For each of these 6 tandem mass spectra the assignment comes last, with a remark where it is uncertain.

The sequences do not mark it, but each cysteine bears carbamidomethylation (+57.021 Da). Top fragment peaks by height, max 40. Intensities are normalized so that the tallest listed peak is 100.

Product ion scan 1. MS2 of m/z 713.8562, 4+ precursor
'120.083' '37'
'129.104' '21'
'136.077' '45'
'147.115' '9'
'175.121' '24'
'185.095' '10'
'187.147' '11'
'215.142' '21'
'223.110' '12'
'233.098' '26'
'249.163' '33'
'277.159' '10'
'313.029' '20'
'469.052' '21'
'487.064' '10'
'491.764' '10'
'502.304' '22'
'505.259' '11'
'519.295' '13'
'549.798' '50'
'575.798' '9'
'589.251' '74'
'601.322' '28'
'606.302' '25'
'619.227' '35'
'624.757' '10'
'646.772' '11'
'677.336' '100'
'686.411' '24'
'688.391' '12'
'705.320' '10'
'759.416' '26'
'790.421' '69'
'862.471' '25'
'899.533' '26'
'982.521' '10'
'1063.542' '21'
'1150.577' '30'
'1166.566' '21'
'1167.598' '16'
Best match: AAIQSRQKDRQKEM(ox)DNFLAQMEAK
Certainty: uncertain, 60%
Ions assigned: 120.08 is imm. F | 129.10 is y(1)-H2O+ | 147.12 is y(1)+ | 601.32 is b(15)+++ | 606.30 is y(5)+ | 677.34 is y(6)+ | 790.42 is y(7)+ | 1166.57 is y(10)+

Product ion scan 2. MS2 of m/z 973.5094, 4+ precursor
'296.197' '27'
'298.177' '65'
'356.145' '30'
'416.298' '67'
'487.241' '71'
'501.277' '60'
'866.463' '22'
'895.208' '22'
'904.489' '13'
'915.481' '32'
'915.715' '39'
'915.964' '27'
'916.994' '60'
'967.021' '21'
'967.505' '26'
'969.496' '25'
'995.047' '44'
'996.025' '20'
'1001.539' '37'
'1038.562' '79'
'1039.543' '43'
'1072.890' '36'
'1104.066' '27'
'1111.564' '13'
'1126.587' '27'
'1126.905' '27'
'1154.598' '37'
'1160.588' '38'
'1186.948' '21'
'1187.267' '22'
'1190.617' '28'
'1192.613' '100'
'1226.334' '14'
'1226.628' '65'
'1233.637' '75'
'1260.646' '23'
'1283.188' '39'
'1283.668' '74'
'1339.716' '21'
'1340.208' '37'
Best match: LTTPTYGDLNHLVSATMSGVTTSLRFP(ox)GQLNADLRK
Certainty: favoured, 75%
Other candidates: LTTPTYGDLNHLVSATM(ox)SGVTTSLRFPGQLNADLRK (outside chance, 15%)
The peaks do not settle the modification site.
Ions assigned, assuming the first: 298.18 is b(3)-H2O+ | 416.30 is y(3)+ | 866.46 is y(15)++ | 916.99 is y(16)++ | 995.05 is y(18)++ | 1038.56 is y(19)++ | 1104.07 is y(20)++ | 1126.59 is y(31)+++ | 1154.60 is y(21)++ | 1192.61 is y(33)+++ | 1233.64 is y(23)++ | 1283.19 is y(24)++ | 1339.72 is y(25)++ | 1340.21 is y(25)++ isotope

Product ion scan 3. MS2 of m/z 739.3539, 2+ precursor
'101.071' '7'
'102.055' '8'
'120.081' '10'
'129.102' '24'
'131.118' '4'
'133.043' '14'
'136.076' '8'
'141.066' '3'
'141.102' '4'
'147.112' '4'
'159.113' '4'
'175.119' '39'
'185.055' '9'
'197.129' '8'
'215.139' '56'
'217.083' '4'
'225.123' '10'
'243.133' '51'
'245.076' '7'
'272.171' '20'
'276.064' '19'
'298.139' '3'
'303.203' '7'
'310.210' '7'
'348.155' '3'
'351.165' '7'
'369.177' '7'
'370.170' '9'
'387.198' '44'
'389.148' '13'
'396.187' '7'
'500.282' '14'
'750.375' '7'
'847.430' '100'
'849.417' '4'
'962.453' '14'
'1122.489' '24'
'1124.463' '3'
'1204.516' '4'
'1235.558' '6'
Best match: Q(deam)LICDPSYIPDR
Certainty: secure, 99%
Ions assigned: 102.06 is a(1)+ | 133.04 is imm. C(cam) | 136.08 is imm. Y | 175.12 is y(1)+ | 215.14 is a(2)+ | 225.12 is b(2)-H2O+ | 243.13 is b(2)+ | 276.06 is int CD | 348.16 is int PSY | 370.17 is y(3)-NH3+ | 387.20 is y(3)+ | 389.15 is int ICD | 500.28 is y(4)+ | 750.38 is y(6)+ | 847.43 is y(7)+ | 962.45 is y(8)+ | 1122.49 is y(9)+ | 1235.56 is y(10)+

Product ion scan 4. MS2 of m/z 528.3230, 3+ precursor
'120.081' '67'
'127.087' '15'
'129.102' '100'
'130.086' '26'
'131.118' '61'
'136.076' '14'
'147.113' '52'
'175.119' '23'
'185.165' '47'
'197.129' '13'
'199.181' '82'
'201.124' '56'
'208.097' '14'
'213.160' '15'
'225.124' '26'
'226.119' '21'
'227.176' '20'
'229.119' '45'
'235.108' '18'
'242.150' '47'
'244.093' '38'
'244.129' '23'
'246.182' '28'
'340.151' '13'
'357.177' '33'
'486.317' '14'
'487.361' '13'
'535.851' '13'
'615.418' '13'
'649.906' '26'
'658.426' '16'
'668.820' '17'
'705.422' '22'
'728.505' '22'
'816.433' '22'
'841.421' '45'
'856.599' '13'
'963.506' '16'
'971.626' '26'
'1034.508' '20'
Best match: (carb)-LQDLVDKLQLKVK
Certainty: secure, 99%
Ions assigned: 129.10 is a(1)+ | 130.09 is y(1)-NH3+ | 147.11 is y(1)+ | 246.18 is y(2)+ | 357.18 is int QDL | 486.32 is y(8)++ | 487.36 is y(4)+ | 535.85 is y(9)++ | 615.42 is y(5)+ | 649.91 is y(11)++ | 705.42 is y(12)-NH3++ | 728.51 is y(6)+ | 856.60 is y(7)+ | 971.63 is y(8)+

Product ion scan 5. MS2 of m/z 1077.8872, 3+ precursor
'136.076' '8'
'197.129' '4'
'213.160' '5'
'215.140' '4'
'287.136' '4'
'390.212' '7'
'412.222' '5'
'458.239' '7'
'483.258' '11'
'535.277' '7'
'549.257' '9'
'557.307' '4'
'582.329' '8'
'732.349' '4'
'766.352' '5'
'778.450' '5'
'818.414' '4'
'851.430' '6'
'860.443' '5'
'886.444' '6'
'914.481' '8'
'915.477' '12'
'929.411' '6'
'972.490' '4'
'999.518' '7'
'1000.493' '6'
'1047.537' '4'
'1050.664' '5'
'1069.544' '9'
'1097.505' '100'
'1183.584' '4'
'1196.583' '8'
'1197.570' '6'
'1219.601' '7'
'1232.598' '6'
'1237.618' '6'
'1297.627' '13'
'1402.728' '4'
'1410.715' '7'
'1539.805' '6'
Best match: M(ox)KEIAEAYLGKTVTNAVVTVPAYFNDSQR
Certainty: uncertain, 40%
Other candidates: (carb)-LKETAEAFLGHPVTNAVITVPAYFNDSQR (outside chance, 20%)
More than one peptide fits the precursor and some of the fragments.
Ions assigned, assuming the first: 136.08 is imm. Y | 197.13 is int VP | 287.14 is int TNA | 390.21 is y(3)+ | 549.26 is y(9)++ | 766.35 is y(6)+ | 860.44 is b(16)-NH3++ | 929.41 is y(7)+ | 1047.54 is b(9)-H2O+ | 1097.51 is y(9)+ | 1196.58 is y(10)+ | 1297.63 is y(11)+

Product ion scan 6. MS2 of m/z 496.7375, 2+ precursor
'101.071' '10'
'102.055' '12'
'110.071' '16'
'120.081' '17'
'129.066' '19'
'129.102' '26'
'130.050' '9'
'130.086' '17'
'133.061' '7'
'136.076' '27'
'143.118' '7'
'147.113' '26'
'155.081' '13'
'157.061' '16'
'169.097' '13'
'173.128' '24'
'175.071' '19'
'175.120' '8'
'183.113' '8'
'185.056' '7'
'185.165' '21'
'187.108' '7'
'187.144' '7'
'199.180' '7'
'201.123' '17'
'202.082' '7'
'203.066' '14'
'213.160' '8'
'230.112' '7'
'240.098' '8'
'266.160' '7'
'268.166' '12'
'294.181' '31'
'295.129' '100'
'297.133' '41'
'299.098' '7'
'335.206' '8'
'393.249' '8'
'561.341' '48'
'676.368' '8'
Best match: N(deam)SNDPAVFK
Certainty: favoured, 80%
Other candidates: NSN(deam)DPAVFK (outside chance, 15%)
The peaks do not settle the modification site.
Ions assigned, assuming the first: 120.08 is imm. F | 129.10 is y(1)-H2O+ | 130.09 is y(1)-NH3+ | 147.11 is y(1)+ | 175.07 is a(2)+ | 185.06 is b(2)-H2O+ | 203.07 is b(2)+ | 268.17 is int PAV | 294.18 is y(2)+ | 299.10 is b(3)-H2O+ | 393.25 is y(3)+ | 561.34 is y(5)+ | 676.37 is y(6)+

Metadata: The biological source of the sample is Homo sapiens. The digesting enzyme was trypsin. The experiment used HCD for fragmentation.